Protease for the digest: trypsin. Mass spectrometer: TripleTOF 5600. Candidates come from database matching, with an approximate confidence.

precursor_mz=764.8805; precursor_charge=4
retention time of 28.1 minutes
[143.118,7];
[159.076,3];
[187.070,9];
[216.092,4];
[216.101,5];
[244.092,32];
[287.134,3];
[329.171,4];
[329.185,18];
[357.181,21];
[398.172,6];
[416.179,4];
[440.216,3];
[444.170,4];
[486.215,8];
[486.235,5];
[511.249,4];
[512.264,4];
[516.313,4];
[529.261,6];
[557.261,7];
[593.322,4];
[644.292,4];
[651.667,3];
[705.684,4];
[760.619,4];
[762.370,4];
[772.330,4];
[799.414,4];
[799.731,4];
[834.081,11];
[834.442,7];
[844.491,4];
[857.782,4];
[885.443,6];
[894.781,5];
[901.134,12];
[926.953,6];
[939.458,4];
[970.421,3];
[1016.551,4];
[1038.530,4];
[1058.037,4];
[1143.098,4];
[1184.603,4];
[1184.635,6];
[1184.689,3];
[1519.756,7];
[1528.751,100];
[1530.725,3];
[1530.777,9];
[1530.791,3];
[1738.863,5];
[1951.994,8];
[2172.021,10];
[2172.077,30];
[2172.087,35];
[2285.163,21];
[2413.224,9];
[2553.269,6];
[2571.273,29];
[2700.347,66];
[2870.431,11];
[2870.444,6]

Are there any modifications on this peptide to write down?
The answer is no.

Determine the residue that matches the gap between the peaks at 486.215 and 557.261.
The separation is 71.046, consistent with alanine (A) at residue mass 71.037.

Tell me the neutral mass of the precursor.
Mass (neutral) 3055.493 Da, computed as (m/z − 1.00728) × 4.

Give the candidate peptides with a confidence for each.
DAGIEASQIGYVNAHGTSTPAGDKAEAQAVK 99%

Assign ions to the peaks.
516.313: y5
844.491: y8
1016.551: y10
1184.635: y12
1530.777: y16
1738.863: y18
926.953: y19++
1951.994: y20
1058.037: y21++
705.684: y21+++
2172.077: y22
2285.163: y23
1143.098: y23++
2413.224: y24
834.081: y25+++
2571.273: y26
857.782: y26+++
2700.347: y27
2870.431: y29
187.070: b2
244.092: b3
357.181: b4
486.215: b5
557.261: b6
644.292: b7
885.443: b9
2553.269: y26-H2O
159.076: a2
216.101: a3
329.185: a4
529.261: a6
760.619: parent-NH3++++
1528.751: parent++
287.134: int ASQ
416.179: int EASQ

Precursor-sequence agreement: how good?
Expected m/z 764.8784; deviation +2.7 ppm.

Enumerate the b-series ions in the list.
b2, b3, b4, b5, b6, b7 and b9.